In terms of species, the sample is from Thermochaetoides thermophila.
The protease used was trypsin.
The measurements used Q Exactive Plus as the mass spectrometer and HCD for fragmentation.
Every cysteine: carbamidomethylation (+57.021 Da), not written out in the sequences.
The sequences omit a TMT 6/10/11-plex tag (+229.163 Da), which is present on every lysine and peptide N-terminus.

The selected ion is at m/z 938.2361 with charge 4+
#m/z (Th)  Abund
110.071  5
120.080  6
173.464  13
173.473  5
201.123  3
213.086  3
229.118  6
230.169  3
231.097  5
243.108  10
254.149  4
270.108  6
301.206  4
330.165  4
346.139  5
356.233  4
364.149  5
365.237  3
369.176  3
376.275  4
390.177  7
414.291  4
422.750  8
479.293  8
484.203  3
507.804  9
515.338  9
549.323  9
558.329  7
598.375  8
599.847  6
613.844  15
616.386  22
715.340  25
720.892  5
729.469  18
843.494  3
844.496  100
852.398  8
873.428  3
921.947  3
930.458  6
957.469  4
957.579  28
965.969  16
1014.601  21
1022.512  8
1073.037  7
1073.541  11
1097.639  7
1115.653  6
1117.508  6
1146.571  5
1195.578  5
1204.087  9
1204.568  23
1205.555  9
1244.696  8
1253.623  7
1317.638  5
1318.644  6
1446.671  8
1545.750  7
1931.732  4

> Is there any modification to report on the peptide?
No reportable modification.

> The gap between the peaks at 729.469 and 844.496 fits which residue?
Subtraction gives 115.027, which matches the residue mass of aspartate (D) (115.027).

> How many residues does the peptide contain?
It has 32 residues.

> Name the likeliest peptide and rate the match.
ALTTLDLGTEVDFTLANTVVEISHQHPEVFHS (confident)

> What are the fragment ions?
{"110.071": "imm(H)", "120.080": "imm(F)", "201.123": "internal TV", "213.086": "internal TE-H2O", "229.118": "internal LD", "230.169": "tag ion", "231.097": "internal TE", "243.108": "y2", "301.206": "b1", "330.165": "internal TLD", "346.139": "internal DFT-H2O", "364.149": "internal DFT", "390.177": "y3", "414.291": "b2", "515.338": "b3", "598.375": "b4-H2O", "616.386": "b4", "715.340": "y6", "729.469": "b5", "844.496": "b6", "852.398": "y7", "873.428": "y15++", "921.947": "y16-NH3++", "930.458": "y16++", "957.579": "b7", "965.969": "y17++", "1014.601": "b8", "1022.512": "y18++", "1073.037": "y19++", "1073.541": "y19++ isotope", "1097.639": "b9-H2O", "1115.653": "b9", "1117.508": "y9", "1146.571": "y20++", "1195.578": "y21-NH3++", "1204.087": "y21++", "1244.696": "b10", "1253.623": "y22++", "1317.638": "y11", "1318.644": "y11 isotope", "1446.671": "y12", "1545.750": "y13"}

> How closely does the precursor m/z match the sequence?
The calculated m/z is 938.2361, so the error is 0.0 ppm.

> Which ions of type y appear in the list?
y2, y3, y6, y7, y9, y11, y12, y13, y15, y16, y17, y18, y19, y20, y21 and y22.

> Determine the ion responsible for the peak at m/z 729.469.
The peak at m/z 729.469 belongs to b5, i.e. the first 5 residues (ALTTL), charge 1+.